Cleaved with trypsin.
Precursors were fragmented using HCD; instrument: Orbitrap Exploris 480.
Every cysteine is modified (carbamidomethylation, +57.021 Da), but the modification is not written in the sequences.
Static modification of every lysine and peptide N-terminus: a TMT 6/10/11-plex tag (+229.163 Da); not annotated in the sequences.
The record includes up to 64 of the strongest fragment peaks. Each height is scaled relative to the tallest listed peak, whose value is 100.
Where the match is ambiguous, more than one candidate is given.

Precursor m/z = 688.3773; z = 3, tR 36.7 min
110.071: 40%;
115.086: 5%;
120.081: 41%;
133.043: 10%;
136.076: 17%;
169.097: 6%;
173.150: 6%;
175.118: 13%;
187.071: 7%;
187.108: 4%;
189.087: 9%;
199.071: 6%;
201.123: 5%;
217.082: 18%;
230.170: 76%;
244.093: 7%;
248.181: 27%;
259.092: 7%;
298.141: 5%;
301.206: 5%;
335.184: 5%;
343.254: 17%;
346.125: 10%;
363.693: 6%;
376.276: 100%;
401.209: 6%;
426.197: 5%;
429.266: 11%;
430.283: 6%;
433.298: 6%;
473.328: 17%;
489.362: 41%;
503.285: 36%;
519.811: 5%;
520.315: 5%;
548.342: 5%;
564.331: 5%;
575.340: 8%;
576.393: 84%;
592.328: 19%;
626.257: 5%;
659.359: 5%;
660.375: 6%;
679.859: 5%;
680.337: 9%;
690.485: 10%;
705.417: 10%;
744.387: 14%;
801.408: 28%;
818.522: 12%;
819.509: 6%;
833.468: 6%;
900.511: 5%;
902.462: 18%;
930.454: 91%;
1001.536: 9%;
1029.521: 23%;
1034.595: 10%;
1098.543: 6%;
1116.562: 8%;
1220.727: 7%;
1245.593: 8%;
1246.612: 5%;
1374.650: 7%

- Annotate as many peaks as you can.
  * 376.276 = y1
* 489.362 = y2
* 576.393 = y3
* 818.522 = y5
* 1034.595 = y7
* 660.375 = y10++
* 343.254 = b1
* 503.285 = b2
* 744.387 = b5
* 801.408 = b6
* 930.454 = b7
* 1029.521 = b8
* 1116.562 = b9
* 1245.593 = b10
* 1374.650 = b11
* 679.859 = y11-H2O++
* 1098.543 = b9-H2O
* 902.462 = a7
* 1001.536 = a8
* 169.097 = int. VS-H2O
* 187.071 = int. GE
* 187.108 = int. VS
* 189.087 = int. SE-CO
* 199.071 = int. SE-H2O
* 201.123 = int. LS
* 217.082 = int. SE
* 244.093 = int. GGE
* 259.092 = int. EE
* 346.125 = int. SEE
* 133.043 = immonium C(cam)
* 230.170 = tag ion

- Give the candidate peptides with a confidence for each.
  LCPSGGEVSEELSLK, 99%

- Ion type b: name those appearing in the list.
  b1, b2, b5, b6, b7, b8, b9, b10 and b11.